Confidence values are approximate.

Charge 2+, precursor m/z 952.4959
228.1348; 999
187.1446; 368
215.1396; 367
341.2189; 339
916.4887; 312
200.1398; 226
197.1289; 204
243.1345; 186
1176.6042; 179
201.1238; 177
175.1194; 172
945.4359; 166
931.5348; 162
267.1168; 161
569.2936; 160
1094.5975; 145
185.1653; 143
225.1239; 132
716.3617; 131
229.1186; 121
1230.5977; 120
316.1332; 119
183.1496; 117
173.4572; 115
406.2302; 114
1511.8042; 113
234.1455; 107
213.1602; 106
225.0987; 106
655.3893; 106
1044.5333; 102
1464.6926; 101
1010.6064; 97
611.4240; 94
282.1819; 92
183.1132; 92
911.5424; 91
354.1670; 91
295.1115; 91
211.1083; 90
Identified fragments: internal SL-H2O = 183.11, internal IV-CO = 185.17, a2 = 200.14, internal SL = 201.12, b2-NH3 = 211.11, internal IV = 213.16, b2 = 228.13, y2 = 234.15, b3 = 341.22, y4 = 406.23, y5 = 569.29, y6 = 716.36, y10 = 1044.53, y12 = 1230.60, y14 = 1464.69
Putative peptide: INIVSFGEGASLFYATSK - 99%
Mods: none | Error: +2.4 ppm | Share of listed intensity explained: 44% | Bond coverage: 9 of 17 | From protein: Outer membrane autotransporter barrel domain protein (HMPREF0397_0489, D5RBA4) | Residues: 1077-1094 | Protein's organism: Fusobacterium nucleatum

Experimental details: The sample was prepared from Fusobacterium nucleatum subsp. nucleatum ATCC 23726. Experimental condition: strain: ATCC 23726; material: cells; genome: NZ_CP028109.1. The sample was digested using trypsin. Fragmentation was carried out by HCD, with Orbitrap Fusion as the instrument.